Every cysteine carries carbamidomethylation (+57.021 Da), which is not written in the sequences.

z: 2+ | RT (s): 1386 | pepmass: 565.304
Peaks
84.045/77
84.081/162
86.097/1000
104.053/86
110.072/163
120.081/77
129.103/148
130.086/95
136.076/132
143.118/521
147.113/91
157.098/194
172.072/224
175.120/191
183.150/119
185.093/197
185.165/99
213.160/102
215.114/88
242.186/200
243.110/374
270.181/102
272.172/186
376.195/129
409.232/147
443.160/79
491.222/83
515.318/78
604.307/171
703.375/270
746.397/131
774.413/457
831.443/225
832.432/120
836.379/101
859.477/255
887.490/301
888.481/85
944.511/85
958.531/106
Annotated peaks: 175.120 y1, 376.195 y3, 491.222 y4, 604.307 y5, 703.375 y6, 774.413 y7, 887.490 y8, 958.531 y9, 172.072 b2, 243.110 b3, 215.114 a3, 185.165 internal VI-28, 213.160 internal VI, 86.097 immonium L/I
First choice: NGALAVIDNSR, 0.99
Share of listed intensity explained: 48%
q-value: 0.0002
Stretches of unproven order: N1-G2, N9-S10

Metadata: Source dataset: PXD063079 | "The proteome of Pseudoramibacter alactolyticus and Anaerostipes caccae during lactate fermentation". Species in the dataset: Anaerostipes caccae and Pseudoramibacter alactolyticus. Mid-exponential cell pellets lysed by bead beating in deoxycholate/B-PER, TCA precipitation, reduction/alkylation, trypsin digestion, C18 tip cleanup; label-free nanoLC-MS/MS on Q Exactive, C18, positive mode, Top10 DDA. Digestion was done with trypsin. Run on Q Exactive, fragmented with HCD.